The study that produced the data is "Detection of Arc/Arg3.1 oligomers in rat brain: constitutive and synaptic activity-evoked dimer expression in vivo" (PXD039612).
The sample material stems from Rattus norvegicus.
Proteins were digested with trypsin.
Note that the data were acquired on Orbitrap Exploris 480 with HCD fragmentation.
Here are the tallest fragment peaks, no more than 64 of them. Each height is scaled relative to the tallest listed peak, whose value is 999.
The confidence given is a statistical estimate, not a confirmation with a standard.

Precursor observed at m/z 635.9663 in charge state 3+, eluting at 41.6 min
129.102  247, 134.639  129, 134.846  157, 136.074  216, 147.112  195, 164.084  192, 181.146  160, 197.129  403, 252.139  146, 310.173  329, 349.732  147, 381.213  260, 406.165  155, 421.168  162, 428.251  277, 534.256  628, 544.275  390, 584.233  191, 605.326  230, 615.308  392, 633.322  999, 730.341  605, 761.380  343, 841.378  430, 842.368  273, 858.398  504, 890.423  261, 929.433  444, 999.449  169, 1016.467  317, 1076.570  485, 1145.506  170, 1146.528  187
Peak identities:
| m/z | ion |
|---|---|
| 147.112 | y1 |
| 310.173 | y2 |
| 381.213 | y3 |
| 544.275 | y4 |
| 615.308 | y5 |
| 730.341 | y6 |
| 858.398 | y7 |
| 929.433 | y8 |
| 1016.467 | y9 |
| 1145.506 | y10 |
| 534.256 | b4 |
| 633.322 | b5 |
| 761.380 | b6 |
| 890.423 | b7 |
| 129.102 | y1-H2O |
| 841.378 | y7-NH3 |
| 999.449 | y9-NH3 |
| 605.326 | a5 |
| 421.168 | internal-DAYA |
| 136.074 | imm(Y) |
Peptide: KEEFVQESAQDAYAYK, confident
Chemical formula: C85H124N20O30; Calculated mass: 1904.8792 Da; Precursor error: -1.1 ppm; Cleavages seen: 12 of 15; From protein: Solute carrier family 17 member 6 (Slc17a6, G3V851); Species: Rattus norvegicus; Precursor neutral mass: 1904.877 Da